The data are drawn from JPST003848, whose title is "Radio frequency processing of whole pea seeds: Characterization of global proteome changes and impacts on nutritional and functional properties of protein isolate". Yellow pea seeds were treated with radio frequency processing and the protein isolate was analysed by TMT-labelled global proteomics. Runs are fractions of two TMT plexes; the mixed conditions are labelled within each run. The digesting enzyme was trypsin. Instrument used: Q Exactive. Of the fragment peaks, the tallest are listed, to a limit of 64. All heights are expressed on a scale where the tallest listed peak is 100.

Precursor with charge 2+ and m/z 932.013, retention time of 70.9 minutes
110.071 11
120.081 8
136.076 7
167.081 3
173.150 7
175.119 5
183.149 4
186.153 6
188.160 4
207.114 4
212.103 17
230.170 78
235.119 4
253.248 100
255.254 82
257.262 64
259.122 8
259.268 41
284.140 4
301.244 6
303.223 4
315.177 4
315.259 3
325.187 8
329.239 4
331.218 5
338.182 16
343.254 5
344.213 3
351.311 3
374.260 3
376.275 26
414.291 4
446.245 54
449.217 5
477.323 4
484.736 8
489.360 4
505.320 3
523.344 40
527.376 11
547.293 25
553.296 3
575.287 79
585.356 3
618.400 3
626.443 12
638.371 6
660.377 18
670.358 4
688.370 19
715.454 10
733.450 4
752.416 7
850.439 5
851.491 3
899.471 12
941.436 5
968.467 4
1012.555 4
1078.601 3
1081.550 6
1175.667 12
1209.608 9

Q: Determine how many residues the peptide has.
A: Residue count: 12.

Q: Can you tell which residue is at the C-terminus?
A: Lysine, symbol K.

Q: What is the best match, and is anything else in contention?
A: [TMT6plex]-TDEIPNIVNDFK[TMT6plex] (very strong)

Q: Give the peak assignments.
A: 376.28 = y1, 523.34 = y2, 638.37 = y3, 752.42 = y4, 851.49 = y5, 1078.60 = y7, 1175.67 = y8, 331.22 = b1, 446.25 = b2, 575.29 = b3, 688.37 = b4, 899.47 = b6, 1012.56 = b7, 670.36 = b4-H2O, 303.22 = a1, 547.29 = a3, 660.38 = a4, 325.19 = internal-IPN, 120.08 = immonium F, 230.17 = intact tag

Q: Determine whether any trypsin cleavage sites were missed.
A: Missed cleavages: none.